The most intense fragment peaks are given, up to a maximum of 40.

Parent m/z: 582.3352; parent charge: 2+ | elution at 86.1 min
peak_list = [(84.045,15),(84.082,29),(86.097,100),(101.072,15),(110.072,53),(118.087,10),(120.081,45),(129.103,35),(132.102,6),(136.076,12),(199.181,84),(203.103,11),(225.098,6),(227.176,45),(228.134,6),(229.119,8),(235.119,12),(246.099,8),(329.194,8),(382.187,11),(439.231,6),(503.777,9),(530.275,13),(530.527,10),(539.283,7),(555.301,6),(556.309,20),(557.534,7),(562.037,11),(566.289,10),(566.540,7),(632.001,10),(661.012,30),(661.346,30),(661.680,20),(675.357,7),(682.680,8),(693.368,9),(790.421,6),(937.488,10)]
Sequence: LLFPHPVNQV (99%)
Modifications: none; Elemental formula: C56H86N14O13; Calculated mass: 1162.6499 Da; Intensity explained: 61%; Cleavages seen: 5 of 9; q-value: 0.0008; Source protein: Elongator complex protein 1 (ELP1, O95163); Position in protein: 418-427; Observed mass: 1162.656 Da
Peak identities:
- 84.05: imm. Q-NH3
- 86.10: imm. L/I
- 101.07: imm. Q
- 110.07: imm. H
- 118.09: y1
- 120.08: imm. F
- 199.18: a2
- 227.18: b2
- 228.13: y2-H2O
- 229.12: y2-NH3
- 235.12: PH internal
- 382.19: FPH internal
- 439.23: PVNQ internal
- 539.28: y5-NH3
- 556.31: y5
- 693.37: y6
- 790.42: y7
- 937.49: y8

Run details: The sample comes from Homo sapiens. Experimental condition: strain: HAP1; material: cultured cells; extract: HLA class I immunopeptides (W6/32 immunoprecipitation). A protease was not used on the sample before the peptides were measured. Tandem mass spectra were obtained on Q Exactive HF by means of HCD fragmentation.